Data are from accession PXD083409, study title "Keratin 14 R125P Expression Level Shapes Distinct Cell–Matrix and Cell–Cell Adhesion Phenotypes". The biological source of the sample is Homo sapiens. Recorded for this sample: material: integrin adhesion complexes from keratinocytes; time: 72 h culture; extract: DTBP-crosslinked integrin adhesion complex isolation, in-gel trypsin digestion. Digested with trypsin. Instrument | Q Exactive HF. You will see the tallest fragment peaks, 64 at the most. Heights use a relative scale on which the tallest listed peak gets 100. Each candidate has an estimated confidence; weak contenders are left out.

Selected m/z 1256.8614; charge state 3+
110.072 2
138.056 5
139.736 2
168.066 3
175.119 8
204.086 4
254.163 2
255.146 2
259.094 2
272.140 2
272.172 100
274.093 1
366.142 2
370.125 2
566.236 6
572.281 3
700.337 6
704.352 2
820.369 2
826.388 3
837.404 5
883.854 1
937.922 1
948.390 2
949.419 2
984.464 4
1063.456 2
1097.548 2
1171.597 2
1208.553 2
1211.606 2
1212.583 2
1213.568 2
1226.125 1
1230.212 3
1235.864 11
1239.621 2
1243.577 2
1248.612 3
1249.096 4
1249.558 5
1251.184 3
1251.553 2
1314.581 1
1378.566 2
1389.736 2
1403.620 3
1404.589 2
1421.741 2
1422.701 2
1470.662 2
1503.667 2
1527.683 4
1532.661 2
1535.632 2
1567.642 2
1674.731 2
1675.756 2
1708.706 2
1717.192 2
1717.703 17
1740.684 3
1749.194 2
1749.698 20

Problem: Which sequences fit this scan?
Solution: SSVM[+15.9949]RENENGEEEEEEAEFGEEDLFHQQGDPR
Match confidence: almost certain

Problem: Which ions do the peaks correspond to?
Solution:
Imm-H 110.072
y1 175.119
y2-H2O 254.163
y2-NH3 255.146
EE internal 259.094
y2 272.172
y5 572.281
y6 700.337
b7 820.369
y7 837.404
y16²⁺ 937.922
b8 949.419
y8 984.464
b9 1063.456
y9 1097.548
y10 1212.583
precursor-NH3³⁺ 1251.184
b12 1378.566
y12 1470.662
y13 1527.683
y14 1674.731
b30-NH3²⁺ 1740.684
b30²⁺ 1749.194

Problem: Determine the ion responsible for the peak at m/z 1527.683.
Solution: The peak at m/z 1527.683 is the ion y13, which here means the last 13 residues (GEEDLFHQQGDPR), charge 1+.